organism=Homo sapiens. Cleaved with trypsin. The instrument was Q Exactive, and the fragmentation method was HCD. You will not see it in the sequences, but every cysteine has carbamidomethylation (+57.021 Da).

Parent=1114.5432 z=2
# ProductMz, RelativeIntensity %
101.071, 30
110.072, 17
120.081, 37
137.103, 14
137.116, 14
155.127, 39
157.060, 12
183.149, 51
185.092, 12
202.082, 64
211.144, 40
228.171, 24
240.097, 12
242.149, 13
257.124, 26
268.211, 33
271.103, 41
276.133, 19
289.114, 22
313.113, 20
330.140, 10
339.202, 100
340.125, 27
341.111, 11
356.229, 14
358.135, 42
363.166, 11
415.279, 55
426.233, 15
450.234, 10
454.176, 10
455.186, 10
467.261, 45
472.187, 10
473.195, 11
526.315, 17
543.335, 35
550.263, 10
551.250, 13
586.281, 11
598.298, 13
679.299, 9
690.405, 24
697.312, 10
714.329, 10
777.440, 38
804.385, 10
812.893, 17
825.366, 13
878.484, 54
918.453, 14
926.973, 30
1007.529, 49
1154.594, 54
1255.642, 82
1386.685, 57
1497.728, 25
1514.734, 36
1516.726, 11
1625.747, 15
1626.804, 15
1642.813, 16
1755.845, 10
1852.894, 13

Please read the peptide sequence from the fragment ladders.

Taking the precursor at m/z 1114.5432 with its charge of 2+, we get a neutral mass of 2227.072 Da.

For the y series, read from the C-terminus and start from water plus a proton (19.018):
y1 155.127: +136.109 = K(+8.01)
y2 268.211: +113.084 = L/I
y3 415.279: +147.068 = F
y4 543.335: +128.056 = Q
y5 690.405: +147.070 = F
y6 777.440: +87.035 = S
y7 878.484: +101.044 = T
y8 1007.529: +129.045 = E
y9 1154.594: +147.065 = F
y10 1255.642: +101.048 = T
y11 1386.685: +131.043 = M
y12 1514.734: +128.049 = Q
Delta (MH+ - last y): 713.35 = residues left unassigned

b series, reading in from the N-terminus, initial value a proton (1.007):
b2 202.082: +201.075 = perhaps N + S (order unknown)
b3 289.114: +87.032 = S
b5 473.195: +184.081 = perhaps P + S (order unknown)
b6 586.281: +113.086 = L/I

Given the precursor mass, the b ion at 586.281 and the y ion at 1514.734 break bonds that are 128.07 apart: Q

Reading, N- to C-terminus: <201.075>S<184.081>LQQMTFETSFQFLK(+8) (unresolved stretches are given as masses). Each L may be isoleucine.

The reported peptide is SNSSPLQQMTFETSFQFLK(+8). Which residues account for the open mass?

SN accounts for the 201.075 gap (calc. 201.075).
SP accounts for the 184.081 gap (calc. 184.085).
Its calculated mass is 2227.071 Da, and the precursor gives 2227.072.

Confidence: very strong
Matched peaks: int(PLQ) = 339.202; y_10 = 1255.642; b_2 = 202.082; y_11 = 1386.685; y_3 = 415.279; y_7 = 878.484; y_9 = 1154.594; int(PL-CO) = 183.149; y_8 = 1007.529; int(PLQQ) = 467.261; b_4-H2O = 358.135; b_3-H2O = 271.103; int(PL) = 211.144; y_1 = 155.127; y_6 = 777.440; imm(F) = 120.081; y_12 = 1514.734; y_4 = 543.335; y_2 = 268.211; imm(Q) = 101.071; y_15(2+) = 926.973; int(QQ) = 257.124; y_12-NH3 = 1497.728; y_5 = 690.405; b_3 = 289.114; int(FQ) = 276.133; y_13-H2O(2+) = 812.893; y_4-NH3 = 526.315; y_13 = 1642.813; int(SPLQ) = 426.233; y_1-H2O = 137.116; y_15-NH3(2+) = 918.453; b_8-NH3 = 825.366; int(LQ) = 242.149; int(PLQQM) = 598.298; int(SP) = 185.092; b_6 = 586.281; int(SFQ) = 363.166; b_5 = 473.195; b_5-H2O = 455.186; b_7-NH3 = 697.312